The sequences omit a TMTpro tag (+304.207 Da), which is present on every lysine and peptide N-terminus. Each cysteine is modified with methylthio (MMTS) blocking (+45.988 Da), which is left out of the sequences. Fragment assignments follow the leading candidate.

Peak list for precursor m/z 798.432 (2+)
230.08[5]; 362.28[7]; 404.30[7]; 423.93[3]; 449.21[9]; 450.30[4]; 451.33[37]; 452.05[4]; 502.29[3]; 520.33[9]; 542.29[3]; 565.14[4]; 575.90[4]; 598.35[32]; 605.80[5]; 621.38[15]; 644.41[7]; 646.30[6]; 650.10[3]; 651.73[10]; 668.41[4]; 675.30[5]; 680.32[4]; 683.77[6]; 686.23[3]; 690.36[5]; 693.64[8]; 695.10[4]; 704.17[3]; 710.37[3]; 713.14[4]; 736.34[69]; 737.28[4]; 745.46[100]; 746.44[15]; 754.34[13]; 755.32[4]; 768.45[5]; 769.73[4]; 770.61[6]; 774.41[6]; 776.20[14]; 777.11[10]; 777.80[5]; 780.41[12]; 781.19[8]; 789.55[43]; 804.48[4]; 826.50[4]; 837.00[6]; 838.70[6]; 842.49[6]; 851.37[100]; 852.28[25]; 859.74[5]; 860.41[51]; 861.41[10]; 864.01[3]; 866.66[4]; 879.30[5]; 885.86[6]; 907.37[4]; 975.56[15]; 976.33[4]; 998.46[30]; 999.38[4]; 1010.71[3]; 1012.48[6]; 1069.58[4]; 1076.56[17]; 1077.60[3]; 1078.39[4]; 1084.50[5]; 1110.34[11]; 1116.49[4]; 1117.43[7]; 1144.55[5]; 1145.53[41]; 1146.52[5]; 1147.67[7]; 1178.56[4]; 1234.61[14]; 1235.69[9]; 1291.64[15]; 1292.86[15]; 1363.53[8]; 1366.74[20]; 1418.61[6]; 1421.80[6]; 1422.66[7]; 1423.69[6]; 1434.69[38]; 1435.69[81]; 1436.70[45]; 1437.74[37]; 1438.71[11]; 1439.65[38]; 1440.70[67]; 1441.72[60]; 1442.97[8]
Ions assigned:
451.33: y1
598.35: y2
745.46: y3
860.41: y4
975.56: y5
1076.56: y6
1147.67: y7
1234.61: y8
362.28: b1
449.21: b2
520.33: b3
621.38: b4
736.34: b5
851.37: b6
998.46: b7
1145.53: b8
842.49: y4-H2O
502.29: b3-H2O
789.55: precursor-H2O(2+)
450.30: b2+i
737.28: b5+i
746.44: y3+i
852.28: b6+i
861.41: y4+i
999.38: b7+i
1077.60: y6+i
1146.52: b8+i
1235.69: y8+i
Suggested sequence: GSATDDFFK (confidence 99%)
Modified residues: only the fixed ones
Calculated mass: 1594.8488 Da
Cleavages seen: 8 of 8
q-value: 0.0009
Taxon: Homo sapiens
Observed mass: 1594.849 Da

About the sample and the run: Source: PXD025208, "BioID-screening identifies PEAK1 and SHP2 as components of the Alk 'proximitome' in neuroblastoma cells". In terms of species, the sample is from Homo sapiens. Digested with trypsin. MS instrument: Orbitrap Fusion Lumos | fragmentation: CID. Fragments were measured at unit resolution, so match them within 0.5 m/z.